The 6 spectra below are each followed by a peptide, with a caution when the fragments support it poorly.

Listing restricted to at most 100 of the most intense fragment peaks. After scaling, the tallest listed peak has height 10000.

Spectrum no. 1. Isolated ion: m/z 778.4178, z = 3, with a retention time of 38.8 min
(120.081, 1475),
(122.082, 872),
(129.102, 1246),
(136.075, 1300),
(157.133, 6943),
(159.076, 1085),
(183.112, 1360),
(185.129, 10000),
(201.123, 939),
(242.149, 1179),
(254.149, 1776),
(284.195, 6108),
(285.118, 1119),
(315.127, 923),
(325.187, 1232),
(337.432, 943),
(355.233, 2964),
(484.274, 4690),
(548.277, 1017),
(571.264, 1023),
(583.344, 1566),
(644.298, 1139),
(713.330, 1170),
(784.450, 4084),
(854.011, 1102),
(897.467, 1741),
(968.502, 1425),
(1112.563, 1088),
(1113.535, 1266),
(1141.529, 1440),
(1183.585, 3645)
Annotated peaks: none made
ID: no confident match

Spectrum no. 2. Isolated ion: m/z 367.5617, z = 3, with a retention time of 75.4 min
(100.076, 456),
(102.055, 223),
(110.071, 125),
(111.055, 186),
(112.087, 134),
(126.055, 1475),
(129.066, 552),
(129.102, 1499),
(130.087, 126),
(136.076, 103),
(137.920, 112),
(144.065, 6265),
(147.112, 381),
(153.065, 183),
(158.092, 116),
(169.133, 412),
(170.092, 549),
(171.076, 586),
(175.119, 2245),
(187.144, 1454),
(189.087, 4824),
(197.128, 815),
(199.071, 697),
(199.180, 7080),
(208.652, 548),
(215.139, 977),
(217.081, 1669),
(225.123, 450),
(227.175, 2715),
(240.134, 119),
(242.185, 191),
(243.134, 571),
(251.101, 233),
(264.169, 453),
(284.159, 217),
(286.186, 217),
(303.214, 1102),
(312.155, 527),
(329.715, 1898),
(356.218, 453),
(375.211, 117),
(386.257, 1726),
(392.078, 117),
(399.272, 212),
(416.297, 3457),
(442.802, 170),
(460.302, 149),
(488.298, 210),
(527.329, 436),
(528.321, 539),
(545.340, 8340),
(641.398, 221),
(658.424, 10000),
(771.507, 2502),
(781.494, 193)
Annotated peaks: 147.112: y1 +K; 303.214: y2 +R; 416.297: y3 +L; 208.652: y3^2+; 658.424: y5 +EI; 329.715: y5^2+; 129.102: y1-18; 130.087: y1-17; 286.186: y2-17; 399.272: y3-17; 641.398: y5-17; 356.218: int(EIL); 102.055: imm(E); 112.087: imm(R-17)
ID: (ac)-MLREILRK
Reliability: very low, 20%
Other candidates: (ac)-MLRIELRK - very low, 10%
The order of two neighbouring residues is in doubt.

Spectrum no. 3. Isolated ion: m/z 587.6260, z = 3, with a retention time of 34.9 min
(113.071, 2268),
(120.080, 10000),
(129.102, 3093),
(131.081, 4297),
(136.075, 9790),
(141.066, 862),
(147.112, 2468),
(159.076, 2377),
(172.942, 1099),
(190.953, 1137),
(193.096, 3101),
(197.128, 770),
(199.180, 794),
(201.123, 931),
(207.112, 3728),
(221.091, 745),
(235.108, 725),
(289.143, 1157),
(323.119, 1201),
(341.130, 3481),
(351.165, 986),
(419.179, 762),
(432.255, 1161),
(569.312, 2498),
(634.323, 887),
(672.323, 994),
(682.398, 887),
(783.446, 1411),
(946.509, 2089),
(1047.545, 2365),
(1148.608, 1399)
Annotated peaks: none made
ID: none found

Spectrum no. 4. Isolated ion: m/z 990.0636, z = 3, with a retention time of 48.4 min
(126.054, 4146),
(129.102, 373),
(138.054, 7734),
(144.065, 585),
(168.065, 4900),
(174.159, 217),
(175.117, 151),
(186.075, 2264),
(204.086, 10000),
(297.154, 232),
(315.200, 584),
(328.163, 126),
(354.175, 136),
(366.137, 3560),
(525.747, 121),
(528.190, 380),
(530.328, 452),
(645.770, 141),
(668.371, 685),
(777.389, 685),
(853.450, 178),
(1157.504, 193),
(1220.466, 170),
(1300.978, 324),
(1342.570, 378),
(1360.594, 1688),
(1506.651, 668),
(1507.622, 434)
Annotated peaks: none made
ID: unidentified

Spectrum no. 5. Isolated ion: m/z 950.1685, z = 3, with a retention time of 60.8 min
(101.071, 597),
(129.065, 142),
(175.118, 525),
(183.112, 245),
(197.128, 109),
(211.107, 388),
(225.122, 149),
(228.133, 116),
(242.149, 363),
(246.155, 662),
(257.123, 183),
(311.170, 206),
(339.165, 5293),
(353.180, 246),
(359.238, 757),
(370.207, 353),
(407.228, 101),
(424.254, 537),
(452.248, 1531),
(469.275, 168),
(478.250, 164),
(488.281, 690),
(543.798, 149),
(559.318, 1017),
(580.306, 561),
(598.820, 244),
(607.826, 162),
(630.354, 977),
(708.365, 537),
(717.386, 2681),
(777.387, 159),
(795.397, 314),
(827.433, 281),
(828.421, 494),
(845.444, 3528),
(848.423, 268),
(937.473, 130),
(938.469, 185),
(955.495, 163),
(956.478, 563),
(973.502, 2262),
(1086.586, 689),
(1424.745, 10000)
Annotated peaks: none made
ID: unassigned

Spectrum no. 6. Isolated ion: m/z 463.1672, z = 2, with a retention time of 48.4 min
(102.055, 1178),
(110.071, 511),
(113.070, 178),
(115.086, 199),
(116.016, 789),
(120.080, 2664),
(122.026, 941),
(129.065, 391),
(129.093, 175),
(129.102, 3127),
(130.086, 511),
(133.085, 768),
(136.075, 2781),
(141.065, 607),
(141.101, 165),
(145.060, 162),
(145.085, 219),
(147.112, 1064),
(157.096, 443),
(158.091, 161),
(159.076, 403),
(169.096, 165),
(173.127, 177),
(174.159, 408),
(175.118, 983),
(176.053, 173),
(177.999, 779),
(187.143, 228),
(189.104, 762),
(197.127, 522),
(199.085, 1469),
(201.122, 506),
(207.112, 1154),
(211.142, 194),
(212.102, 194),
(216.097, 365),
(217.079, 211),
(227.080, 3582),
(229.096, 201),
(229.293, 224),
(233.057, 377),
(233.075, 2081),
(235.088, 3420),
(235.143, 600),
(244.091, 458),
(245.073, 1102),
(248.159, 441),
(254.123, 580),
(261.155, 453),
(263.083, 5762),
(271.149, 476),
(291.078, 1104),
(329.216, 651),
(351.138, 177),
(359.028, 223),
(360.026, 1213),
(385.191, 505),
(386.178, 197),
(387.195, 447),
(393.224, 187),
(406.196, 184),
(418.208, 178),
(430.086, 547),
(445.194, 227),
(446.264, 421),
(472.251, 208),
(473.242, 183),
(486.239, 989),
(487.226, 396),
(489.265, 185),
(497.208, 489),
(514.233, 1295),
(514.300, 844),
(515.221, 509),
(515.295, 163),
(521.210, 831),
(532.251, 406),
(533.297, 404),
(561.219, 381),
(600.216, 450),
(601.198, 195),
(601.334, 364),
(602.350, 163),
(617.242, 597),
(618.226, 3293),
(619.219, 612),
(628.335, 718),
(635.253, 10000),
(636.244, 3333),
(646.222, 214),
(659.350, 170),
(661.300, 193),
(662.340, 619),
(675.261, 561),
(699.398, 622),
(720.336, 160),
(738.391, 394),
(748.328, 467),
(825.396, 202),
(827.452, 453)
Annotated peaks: none made
ID: unassigned

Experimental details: Material from Vibrio cholerae O1 biovar El Tor str. N16961 was analysed. Sample details: material: cell lysate immunoprecipitate; genotype: wild type with empty vector control; treatment: anti-FLAG pull-down; medium: LB; time: mid-log phase. The digestion used trypsin. The instrument was Q Exactive Plus, and the fragmentation method was HCD.